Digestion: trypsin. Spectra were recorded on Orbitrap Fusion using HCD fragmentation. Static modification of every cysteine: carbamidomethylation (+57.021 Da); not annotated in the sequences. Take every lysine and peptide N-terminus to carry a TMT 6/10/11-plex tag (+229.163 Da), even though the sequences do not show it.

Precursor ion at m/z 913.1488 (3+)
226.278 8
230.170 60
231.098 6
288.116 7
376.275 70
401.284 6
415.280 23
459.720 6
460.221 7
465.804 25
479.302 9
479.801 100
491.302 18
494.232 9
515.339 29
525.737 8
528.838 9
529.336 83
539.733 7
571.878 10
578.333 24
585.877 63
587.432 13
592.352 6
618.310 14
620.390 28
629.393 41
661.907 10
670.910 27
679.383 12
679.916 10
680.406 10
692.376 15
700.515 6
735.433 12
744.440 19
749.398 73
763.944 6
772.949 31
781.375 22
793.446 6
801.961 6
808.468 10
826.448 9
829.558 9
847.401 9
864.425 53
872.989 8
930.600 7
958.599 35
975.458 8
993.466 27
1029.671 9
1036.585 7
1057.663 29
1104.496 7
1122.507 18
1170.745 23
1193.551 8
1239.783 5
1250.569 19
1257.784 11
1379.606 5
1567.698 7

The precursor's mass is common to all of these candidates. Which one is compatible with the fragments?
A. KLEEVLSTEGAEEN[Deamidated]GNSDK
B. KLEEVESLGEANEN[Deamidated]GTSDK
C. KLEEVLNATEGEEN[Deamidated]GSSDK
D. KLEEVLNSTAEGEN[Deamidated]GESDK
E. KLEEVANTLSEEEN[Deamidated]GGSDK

KLEEVLSTEGAEEN[Deamidated]GNSDK, candidate A. The number of matched b and y ions is 29 for A, 12 for B, 14 for C, 14 for D and 12 for E.

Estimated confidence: 99%
What each peak is:
mz,ion
376.275,y1
491.302,y2
578.333,y3
692.376,y4
749.398,y5
864.425,y6
993.466,y7
1122.507,y8
1193.551,y9
1250.569,y10
1379.606,y11
1567.698,y13
587.432,b1
700.515,b2
829.558,b3
415.280,b3^2+
958.599,b4
479.801,b4^2+
1057.663,b5
529.336,b5^2+
1170.745,b6
585.877,b6^2+
1257.784,b7
629.393,b7^2+
679.916,b8^2+
744.440,b9^2+
772.949,b10^2+
808.468,b11^2+
872.989,b12^2+
847.401,y6-NH3
975.458,y7-H2O
1104.496,y8-H2O
620.390,b7-H2O^2+
670.910,b8-H2O^2+
735.433,b9-H2O^2+
763.944,b10-H2O^2+
930.600,a4
1029.671,a5
231.098,int. TE
288.116,int. TEG
230.170,intact tag